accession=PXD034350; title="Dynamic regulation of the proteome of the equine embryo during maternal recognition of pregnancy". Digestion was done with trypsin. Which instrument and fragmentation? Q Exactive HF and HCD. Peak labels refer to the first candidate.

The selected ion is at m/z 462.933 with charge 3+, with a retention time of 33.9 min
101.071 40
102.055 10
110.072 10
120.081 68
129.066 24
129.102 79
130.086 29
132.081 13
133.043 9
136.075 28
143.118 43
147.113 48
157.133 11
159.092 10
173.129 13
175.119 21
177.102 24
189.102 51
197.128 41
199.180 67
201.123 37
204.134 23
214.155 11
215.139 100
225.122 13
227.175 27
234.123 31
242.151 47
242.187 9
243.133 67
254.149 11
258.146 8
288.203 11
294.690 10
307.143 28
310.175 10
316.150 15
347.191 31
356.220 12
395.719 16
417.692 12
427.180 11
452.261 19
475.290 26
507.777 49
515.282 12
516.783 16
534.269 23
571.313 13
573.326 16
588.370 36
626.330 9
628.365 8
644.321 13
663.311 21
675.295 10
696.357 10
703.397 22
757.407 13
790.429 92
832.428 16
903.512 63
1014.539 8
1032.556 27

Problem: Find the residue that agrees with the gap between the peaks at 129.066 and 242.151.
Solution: The spacing comes out at 113.085. That corresponds to leucine or isoleucine (L/I), residue mass 113.084.

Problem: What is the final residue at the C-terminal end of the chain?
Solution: It is lysine (K).

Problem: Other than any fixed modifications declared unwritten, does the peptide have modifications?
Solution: None.

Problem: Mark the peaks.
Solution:
ion	m/z
y1	147.113
y3	347.191
y4	475.290
y5	588.370
y5(2+)	294.690
y6	703.397
y7	790.429
y7(2+)	395.719
y8	903.512
y8(2+)	452.261
y9	1032.556
y9(2+)	516.783
y10(2+)	573.326
b2	129.066
b3	242.151
y1-H2O	129.102
y1-NH3	130.086
y2-H2O	258.146
y9-H2O	1014.539
y9-H2O(2+)	507.777
a2	101.071
a3	214.155
int(LSD)	316.150
int(LLE)	356.220
E immonium	102.055

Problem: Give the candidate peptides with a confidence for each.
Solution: GALLELSDLKAEK
Estimated confidence: 99%

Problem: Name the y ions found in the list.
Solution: y1, y3, y4, y5, y6, y7, y8, y9 and y10.

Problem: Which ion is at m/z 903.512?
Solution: The signal at m/z 903.512 is annotated y8: the last 8 residues (LSDLKAEK), charge 1+.

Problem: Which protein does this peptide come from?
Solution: Stearoyl-CoA desaturase (SCD, F7DN83), residues 197 to 209.

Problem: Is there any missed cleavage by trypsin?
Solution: Missed cleavage count: 1; located after K10.